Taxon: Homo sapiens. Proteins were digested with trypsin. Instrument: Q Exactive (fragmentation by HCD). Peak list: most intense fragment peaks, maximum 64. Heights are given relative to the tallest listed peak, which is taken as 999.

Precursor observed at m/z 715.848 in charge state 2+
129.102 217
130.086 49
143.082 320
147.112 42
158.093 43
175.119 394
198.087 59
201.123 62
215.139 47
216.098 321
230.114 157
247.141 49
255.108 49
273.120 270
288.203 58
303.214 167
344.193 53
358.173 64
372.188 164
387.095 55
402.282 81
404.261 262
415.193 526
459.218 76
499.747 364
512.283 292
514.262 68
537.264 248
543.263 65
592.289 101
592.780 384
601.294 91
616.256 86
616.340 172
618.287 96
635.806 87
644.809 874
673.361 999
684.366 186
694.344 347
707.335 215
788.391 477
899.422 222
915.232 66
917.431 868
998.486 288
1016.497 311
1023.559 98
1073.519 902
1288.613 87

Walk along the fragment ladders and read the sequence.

The precursor, m/z 715.848 with charge state 2+, has neutral mass 1429.681 Da.

Start at 19.018 (water plus a proton) and follow the y series from the C-terminus:
y1 175.119: +156.101 = R
y2 303.214: +128.095 = K
y3 404.261: +101.047 = T
y5 616.340: +212.079 = a gap that may be D + P (this step gives no order)
y6 673.361: +57.021 = G
y7 788.391: +115.030 = D
y8 917.431: +129.040 = E
y9 1016.497: +99.066 = V
y10 1073.519: +57.022 = G
y12 1288.613: +215.094 = a gap that may be N + T, or Q + S (this step gives no order)
Subtract the last y ion from the whole peptide (MH+): 142.08 = possibly A + A

b ladder as read from the N-terminus, with a proton (1.007) as the base:
b ion 143.082: +142.075 = possibly A + A
b ion 230.114: +87.032 = S
b ion 358.173: +128.059 = Q
b ion 415.193: +57.020 = G
b ion 514.262: +99.069 = V

So far the sequence reads <142.075>SQGVEDG<212.079>TKR, with masses in place of the unread parts.

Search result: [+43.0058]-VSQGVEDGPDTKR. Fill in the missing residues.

The gap of 142.075 is [+43.0058]-V, calculated 142.074.
The gap of 212.079 is PD, calculated 212.080.
Peptide mass: 1429.680 Da (calculated).

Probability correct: 90%
Peak annotations:
ion	m/z
b1	143.082
y1-NH3	158.093
y1	175.119
SQ-H2O internal	198.087
SQ internal	216.098
b2	230.114
SQG-H2O internal	255.108
SQG internal	273.120
y2	303.214
b3	358.173
SQGV internal	372.188
y3	404.261
b4	415.193
y8++	459.218
y9-H2O++	499.747
b5	514.262
y10++	537.264
y11-H2O++	592.289
y11-NH3++	592.780
y11++	601.294
y5	616.340
y12-H2O++	635.806
y12++	644.809
y6	673.361
precursor-NH3++	707.335
y7	788.391
y8-H2O	899.422
y8	917.431
y9-H2O	998.486
y9	1016.497
y10	1073.519
y12	1288.613